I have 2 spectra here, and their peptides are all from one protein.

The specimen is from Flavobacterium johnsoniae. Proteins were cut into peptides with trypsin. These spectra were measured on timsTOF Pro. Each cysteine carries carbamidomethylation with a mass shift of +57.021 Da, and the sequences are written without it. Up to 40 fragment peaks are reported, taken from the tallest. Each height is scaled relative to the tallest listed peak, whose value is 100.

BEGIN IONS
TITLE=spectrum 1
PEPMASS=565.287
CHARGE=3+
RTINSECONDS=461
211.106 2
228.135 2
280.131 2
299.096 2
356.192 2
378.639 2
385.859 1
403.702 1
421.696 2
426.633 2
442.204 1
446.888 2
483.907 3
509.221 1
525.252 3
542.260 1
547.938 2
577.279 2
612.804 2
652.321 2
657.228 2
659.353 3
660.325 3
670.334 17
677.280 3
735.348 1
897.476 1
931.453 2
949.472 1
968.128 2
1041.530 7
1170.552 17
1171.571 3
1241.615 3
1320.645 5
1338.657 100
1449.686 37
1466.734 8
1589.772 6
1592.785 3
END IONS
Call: NLQPAEGSTHNQNKR
Confidence in the match: very strong
Competing matches: none close
Peaks accounted for:
y12	1338.657
y13-NH3	1449.686
y10	1170.552
y13	1466.734
y9	1041.530
y12-H2O	1320.645
y11	1241.615
y5	659.353
b3	356.192
y12^3	446.888
b2	228.135
y10-NH3^2	577.279
b2-NH3	211.106
y7	897.476

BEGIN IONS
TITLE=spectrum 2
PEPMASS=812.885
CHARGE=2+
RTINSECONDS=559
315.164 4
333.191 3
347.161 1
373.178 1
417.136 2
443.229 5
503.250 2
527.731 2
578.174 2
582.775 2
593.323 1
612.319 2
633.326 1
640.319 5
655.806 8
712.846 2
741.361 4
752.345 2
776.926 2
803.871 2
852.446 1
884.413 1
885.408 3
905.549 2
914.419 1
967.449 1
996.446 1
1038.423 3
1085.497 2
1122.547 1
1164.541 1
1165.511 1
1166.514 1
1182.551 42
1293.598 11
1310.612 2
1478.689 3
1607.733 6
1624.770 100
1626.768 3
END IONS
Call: SNLQPAEGSTHNQNK
Confidence in the match: very strong
Competing matches: none close
Peaks accounted for:
p	1624.770
y11	1182.551
y12-NH3	1293.598
y12^2	655.806
y5	640.319
b4	443.229
b3	315.164
y6	741.361
b14	1478.689
y8	885.408
y10	1085.497
p-H2O^2	803.871
y4	503.250
y11-H2O^2	582.775
y12	1310.612
b9	884.413
y11-NH3 isotope	1166.514
y11-NH3	1165.511
y11-H2O	1164.541
y9-H2O	996.446
b10-H2O	967.449

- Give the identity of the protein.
  Large ribosomal subunit protein uL15 (rplO, A5FN02).

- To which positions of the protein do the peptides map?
  SNLQPAEGSTHNQNK (4-18), NLQPAEGSTHNQNKR (5-19).

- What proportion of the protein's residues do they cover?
  That is 16 of 150 residues, so 11%.